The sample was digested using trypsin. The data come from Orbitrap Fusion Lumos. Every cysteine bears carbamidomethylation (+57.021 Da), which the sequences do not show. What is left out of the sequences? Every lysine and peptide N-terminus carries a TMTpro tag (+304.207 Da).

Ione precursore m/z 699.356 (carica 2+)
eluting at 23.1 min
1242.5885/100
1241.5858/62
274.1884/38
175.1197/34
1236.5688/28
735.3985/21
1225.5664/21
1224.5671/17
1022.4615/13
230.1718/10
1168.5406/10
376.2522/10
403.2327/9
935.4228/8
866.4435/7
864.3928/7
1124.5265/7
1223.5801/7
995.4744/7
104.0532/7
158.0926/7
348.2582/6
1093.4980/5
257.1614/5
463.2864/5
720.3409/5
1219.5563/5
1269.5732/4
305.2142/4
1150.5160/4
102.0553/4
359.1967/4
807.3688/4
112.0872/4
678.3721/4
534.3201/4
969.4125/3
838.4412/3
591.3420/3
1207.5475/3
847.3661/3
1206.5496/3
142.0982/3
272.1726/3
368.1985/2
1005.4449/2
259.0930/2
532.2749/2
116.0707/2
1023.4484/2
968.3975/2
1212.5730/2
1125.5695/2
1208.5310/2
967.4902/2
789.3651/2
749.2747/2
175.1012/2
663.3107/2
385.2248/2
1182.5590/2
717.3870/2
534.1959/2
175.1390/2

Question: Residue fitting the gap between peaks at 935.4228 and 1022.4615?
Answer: The distance between the peaks is 87.0387, which fits the residue mass of serine (S), 87.0320.

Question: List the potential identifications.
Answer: ASAGSGMEEVR 99%

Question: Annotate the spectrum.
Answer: E immonium at 102.0553; M immonium at 104.0532; R-NH3 immonium at 112.0872; y1-NH3 at 158.0926; y1 at 175.1197; y2-NH3 at 257.1614; internal-EE at 259.0930; y2 at 274.1884; whole tag at 305.2142; a1 at 348.2582; b1 at 376.2522; y3-H2O at 385.2248; y3 at 403.2327; b2 at 463.2864; y4 at 532.2749; b3 at 534.3201; b4 at 591.3420; y5 at 663.3107; b5 at 678.3721; b6-H2O at 717.3870; y6 at 720.3409; b6 at 735.3985; y7-H2O at 789.3651; y7 at 807.3688; a7 at 838.4412; y8-NH3 at 847.3661; y8 at 864.3928; b7 at 866.4435; y9 at 935.4228; a8 at 967.4902; b8 at 995.4744; y10-NH3 at 1005.4449; y10 at 1022.4615; b9 at 1124.5265; b10 at 1223.5801

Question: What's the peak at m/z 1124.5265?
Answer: Ion: b9. m/z: 1124.5265. Corresponds to the first 9 residues (ASAGSGMEE), charge 1+.